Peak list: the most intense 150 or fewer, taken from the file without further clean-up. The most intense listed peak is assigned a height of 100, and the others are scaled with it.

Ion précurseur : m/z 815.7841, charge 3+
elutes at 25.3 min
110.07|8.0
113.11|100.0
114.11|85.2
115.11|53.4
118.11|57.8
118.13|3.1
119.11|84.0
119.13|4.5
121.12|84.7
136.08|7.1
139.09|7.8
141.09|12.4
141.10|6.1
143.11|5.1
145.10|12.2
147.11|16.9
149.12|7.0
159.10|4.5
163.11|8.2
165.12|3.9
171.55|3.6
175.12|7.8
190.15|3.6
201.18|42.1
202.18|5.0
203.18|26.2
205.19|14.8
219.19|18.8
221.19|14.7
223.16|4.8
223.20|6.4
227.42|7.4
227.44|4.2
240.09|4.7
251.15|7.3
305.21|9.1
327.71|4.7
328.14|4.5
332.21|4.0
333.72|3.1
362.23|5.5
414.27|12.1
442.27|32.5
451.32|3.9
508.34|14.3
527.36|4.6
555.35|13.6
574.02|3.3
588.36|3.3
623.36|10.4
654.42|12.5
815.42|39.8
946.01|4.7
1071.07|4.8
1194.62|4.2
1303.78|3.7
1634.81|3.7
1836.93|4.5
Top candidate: [iTRAQ8plex]-HLVYESDQNK[iTRAQ8plex]DGK[iTRAQ8plex] 98%
Calculated mass: 2444.3428 Da
Mass error: -5.0 ppm
Matched intensity: 63%
Bonds covered: 6 of 12
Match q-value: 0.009
Residues the ladder does not order: Y4-K10
Explained peaks:
110.07 → immonium H
113.11 → reporter
114.11 → reporter
115.11 → reporter
118.11 → reporter
119.11 → reporter
121.12 → reporter
136.08 → immonium Y
305.21 → intact tag
327.71 → b3^2+
414.27 → a1
442.27 → b1
451.32 → y1
508.34 → y2
527.36 → a2
555.35 → b2
623.36 → y3
654.42 → b3
946.01 → y11^2+

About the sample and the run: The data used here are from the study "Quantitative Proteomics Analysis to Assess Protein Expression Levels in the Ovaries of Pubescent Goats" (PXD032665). Taxon: Capra hircus. Sample details: strain: Anhui white goat; material: ovary; itraq mix: prepubertal and pubertal ovaries. Protein cleavage by trypsin. Instrument of acquisition: Q Exactive HF.